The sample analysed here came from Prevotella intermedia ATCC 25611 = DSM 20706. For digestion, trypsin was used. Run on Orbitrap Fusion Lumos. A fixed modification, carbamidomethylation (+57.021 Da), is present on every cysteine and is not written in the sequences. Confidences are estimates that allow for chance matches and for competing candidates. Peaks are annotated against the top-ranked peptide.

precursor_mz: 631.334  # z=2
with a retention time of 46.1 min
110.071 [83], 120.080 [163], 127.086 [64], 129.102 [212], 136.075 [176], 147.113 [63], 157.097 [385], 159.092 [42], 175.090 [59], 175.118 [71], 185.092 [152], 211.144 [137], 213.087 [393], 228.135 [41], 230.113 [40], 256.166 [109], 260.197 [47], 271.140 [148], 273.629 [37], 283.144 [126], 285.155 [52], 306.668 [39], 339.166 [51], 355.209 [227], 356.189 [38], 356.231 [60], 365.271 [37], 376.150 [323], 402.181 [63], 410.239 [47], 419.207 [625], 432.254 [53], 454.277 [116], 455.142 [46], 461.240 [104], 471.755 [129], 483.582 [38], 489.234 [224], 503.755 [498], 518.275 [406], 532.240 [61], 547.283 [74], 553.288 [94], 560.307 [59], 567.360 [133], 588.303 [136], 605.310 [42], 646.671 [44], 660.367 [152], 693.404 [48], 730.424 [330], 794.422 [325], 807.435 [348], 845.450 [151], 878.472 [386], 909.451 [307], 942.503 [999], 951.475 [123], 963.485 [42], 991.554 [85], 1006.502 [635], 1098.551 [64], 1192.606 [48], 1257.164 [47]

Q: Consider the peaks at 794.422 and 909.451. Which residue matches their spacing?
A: The spacing comes out at 115.029. That corresponds to aspartate (D), residue mass 115.027.

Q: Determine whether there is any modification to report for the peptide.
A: Reportable modification: yes; oxidation on M10.

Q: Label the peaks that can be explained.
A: 175.12 = y1 +R, 419.21 = y3 +PM[Oxidation], 518.28 = y4 +V, 794.42 = y6 +YL, 909.45 = y7 +D, 1006.50 = y8 +P, 503.76 = y8++, 553.29 = y9++ +V, 157.10 = b2 +GV, 256.17 = b3 +V, 355.21 = y3-CH4SO, 402.18 = y3-NH3, 454.28 = y4-CH4SO, 567.36 = y5-CH4SO, 730.42 = y6-CH4SO, 845.45 = y7-CH4SO, 942.50 = y8-CH4SO, 471.76 = y8-CH4SO++, 129.10 = a2, 376.15 = int(PDY), 489.23 = int(PDYL), 588.30 = int(PDYLV), 136.08 = imm Y

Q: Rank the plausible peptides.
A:
1. GVVPDYLVPM[Oxidation]R	0.99

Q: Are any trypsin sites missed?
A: Missed cleavages: none.

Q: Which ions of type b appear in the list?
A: b2 and b3.

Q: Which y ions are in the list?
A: y1, y3, y4, y6, y7, y8 and y9.

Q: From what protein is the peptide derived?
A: Peptidase (CLI71_06145, A0A2A6EFR5), residues 389 to 399 (shared; other genes: 5).